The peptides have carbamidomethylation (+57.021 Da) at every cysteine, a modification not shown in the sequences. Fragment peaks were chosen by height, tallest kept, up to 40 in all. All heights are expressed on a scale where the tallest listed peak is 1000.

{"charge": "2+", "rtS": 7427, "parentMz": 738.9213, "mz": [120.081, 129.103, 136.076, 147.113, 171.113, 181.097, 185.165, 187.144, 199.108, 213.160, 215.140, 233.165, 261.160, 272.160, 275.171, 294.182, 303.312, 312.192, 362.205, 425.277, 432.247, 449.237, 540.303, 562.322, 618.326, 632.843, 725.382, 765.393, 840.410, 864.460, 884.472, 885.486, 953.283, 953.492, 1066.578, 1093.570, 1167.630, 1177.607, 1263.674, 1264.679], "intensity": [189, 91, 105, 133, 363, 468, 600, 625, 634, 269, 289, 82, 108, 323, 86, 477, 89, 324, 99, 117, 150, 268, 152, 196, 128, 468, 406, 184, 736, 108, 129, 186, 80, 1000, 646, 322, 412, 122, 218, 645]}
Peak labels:
ion	m/z
y1	147.113
y3	275.171
y4	362.205
y5	449.237
y6	562.322
y7	725.382
y8	840.410
y9	953.492
y10	1066.578
y11	1167.630
y12	1264.679
y12²⁺	632.843
b2	213.160
y1-H2O	129.103
a2	185.165
internal-PT-CO	171.113
internal-PT-H2O	181.097
internal-TI-CO	187.144
internal-PT	199.108
internal-TI	215.140
internal-LPT-H2O	294.182
internal-LPT	312.192
internal-LPTI	425.277
internal-PTILD	540.303
imm. Y	136.076
Possible peptides:
- VLPTILDYLSSGAK	99%
Calculated mass: 1475.8235 Da
Precursor mass error: +3.0 ppm
Backbone bonds with an ion: 11 of 13
Neutral mass: 1475.828 Da
Cleavage: one end was not made by the enzyme
Order taken from the database: V1-L2, G12-A13

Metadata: The peptides result from digestion with trypsin. Fragment ions were generated by HCD.